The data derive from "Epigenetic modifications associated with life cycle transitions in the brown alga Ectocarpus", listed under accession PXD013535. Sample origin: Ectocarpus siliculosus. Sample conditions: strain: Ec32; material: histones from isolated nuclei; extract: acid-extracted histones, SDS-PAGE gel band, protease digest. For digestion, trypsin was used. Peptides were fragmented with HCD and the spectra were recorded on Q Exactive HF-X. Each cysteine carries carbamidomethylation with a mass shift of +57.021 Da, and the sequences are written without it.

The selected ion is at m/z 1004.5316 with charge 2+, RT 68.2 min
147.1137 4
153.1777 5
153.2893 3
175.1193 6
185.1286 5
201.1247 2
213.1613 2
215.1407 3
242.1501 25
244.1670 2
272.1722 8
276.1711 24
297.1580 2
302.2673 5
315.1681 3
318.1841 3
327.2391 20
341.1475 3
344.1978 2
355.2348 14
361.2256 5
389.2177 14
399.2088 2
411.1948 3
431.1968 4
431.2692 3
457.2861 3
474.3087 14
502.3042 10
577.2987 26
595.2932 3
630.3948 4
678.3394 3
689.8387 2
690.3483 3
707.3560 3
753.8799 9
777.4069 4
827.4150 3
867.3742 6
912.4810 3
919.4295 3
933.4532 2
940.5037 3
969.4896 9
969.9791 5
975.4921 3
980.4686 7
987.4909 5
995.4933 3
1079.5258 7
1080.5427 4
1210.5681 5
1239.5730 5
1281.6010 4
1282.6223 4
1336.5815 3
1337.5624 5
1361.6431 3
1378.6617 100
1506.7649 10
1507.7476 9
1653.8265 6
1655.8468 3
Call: LAGLFKPAMVICGGSAYPR
Conf.: 99%
Next best: -
PTMs: only the fixed ones; Calculated monoisotopic mass: 2007.0434 Da; Precursor error: +2.6 ppm; Bond coverage: 13 of 18; From protein: Serine hydroxymethyltransferase (SHMT2, D8LFD6); Organism: Ectocarpus siliculosus
Peak assignments:
175.12 y1 +R
272.17 y2 +P
707.36 y7
867.37 y8 +C
980.47 y9 +I
1079.53 y10 +V
1210.57 y11 +M
1281.60 y12 +A
1378.66 y13 +P
689.84 y13^2
1506.76 y14 +K
753.88 y14^2
1653.83 y15 +F
827.42 y15^2
912.48 y17^2 +GL
185.13 b2 +LA
242.15 b3 +G
355.23 b4 +L
502.30 b5 +F
630.39 b6 +K
1361.64 y13-NH3
327.24 a4
474.31 a5
213.16 internal VI
276.17 internal FK
318.18 internal GLF
344.20 internal MVI
389.22 internal AGLF
399.21 internal PAMV